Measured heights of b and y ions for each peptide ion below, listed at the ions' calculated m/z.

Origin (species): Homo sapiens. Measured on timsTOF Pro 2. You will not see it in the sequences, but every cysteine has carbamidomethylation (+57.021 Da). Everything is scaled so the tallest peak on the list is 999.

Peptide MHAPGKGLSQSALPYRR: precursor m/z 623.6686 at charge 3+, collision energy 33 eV
  269.107:551 b2+
  340.144:771 b3+
  388.232:102 y6++
  539.294:220 y9++
  591.336:464 y4+
  595.836:94 y10++
  624.346:409 y11++
  688.394:181 y12++
  716.905:464 y13++
  765.431:810 y14++
  800.950:999 y15++
  1077.580:205 y9+

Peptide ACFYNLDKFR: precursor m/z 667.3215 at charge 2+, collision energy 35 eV
  232.075:608 b2+
  450.282:608 y3+
  542.207:333 b4+
  565.309:188 y4+
  678.393:709 y5+
  792.436:869 y6+
  955.500:999 y7+
  1012.456:637 b8+
  1102.568:652 y8+

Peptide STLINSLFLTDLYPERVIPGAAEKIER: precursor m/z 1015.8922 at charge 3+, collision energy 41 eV
  302.171:543 b3+
  415.255:705 b4+
  485.769:808 y9++
  529.298:338 b5+
  542.311:529 y10++
  591.846:397 y11++
  616.330:646 b6+
  729.414:735 b7+
  782.944:602 y14++
  864.476:220 y15++
  876.483:529 b8+
  921.018:147 y16++
  970.532:162 y9+
  978.531:661 y17++
  982.030:455 b17++
  1029.055:470 y18++
  1085.597:984 y19++
  1087.099:808 b19++
  1159.131:367 y20++
  1205.641:206 b11+
  1215.673:999 y21++
  1259.189:367 y22++
  1316.211:823 y23++
  1318.725:676 b12+
  1372.753:661 y24++
  1481.789:162 b13+

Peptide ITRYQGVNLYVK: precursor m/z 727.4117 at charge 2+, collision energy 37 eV
  246.181:999 y2+
  719.383:613 b6+
  932.495:453 b8+
  1045.579:426 b9+
  1208.642:146 b10+
  1307.711:173 b11+